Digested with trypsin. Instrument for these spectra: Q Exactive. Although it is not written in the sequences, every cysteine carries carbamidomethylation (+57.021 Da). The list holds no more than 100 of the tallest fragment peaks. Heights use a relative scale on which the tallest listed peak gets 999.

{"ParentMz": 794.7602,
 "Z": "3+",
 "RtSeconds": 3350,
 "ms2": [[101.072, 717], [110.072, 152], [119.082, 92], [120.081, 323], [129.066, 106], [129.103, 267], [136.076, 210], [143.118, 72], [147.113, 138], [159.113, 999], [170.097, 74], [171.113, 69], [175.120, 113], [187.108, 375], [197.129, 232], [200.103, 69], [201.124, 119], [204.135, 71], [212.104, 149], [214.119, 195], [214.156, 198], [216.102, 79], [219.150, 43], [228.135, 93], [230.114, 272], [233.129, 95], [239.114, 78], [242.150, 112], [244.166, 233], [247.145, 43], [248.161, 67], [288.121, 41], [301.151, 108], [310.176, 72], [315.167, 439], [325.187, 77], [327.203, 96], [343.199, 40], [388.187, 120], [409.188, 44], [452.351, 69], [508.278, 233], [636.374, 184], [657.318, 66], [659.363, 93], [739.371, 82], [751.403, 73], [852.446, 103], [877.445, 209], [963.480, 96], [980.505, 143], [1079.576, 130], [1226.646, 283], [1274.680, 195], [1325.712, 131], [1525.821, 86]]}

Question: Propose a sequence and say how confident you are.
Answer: SVQITQAESLVFVQTDKPTYK [0.99]

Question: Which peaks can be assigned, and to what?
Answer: 159.113: a2 | 101.072: immonium Q | 315.167: b3 | 187.108: b2 | 120.081: immonium F | 1226.646: y10 | 230.114: TQ internal | 129.103: y1-H2O | 508.278: y4 | 136.076: immonium Y | 214.156: QI-CO internal | 636.374: y5 | 212.104: TQ-H2O internal | 980.505: y8 | 147.113: y1 | 1325.712: y11 | 1079.576: y9 | 201.124: SL internal | 242.150: QI internal | 301.151: TQA internal | 852.446: y7 | 963.480: y8-NH3 | 327.203: KPT internal | 228.135: VQ internal | 1525.821: y13 | 325.187: QIT-H2O internal | 751.403: y6 | 310.176: y2 | 200.103: QA internal | 247.145: VF internal | 219.150: VF-CO internal | 288.121: AES internal | 343.199: QIT internal

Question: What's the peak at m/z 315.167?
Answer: m/z 315.167 is identified as b3, representing the first 3 residues (SVQ), charge 1+.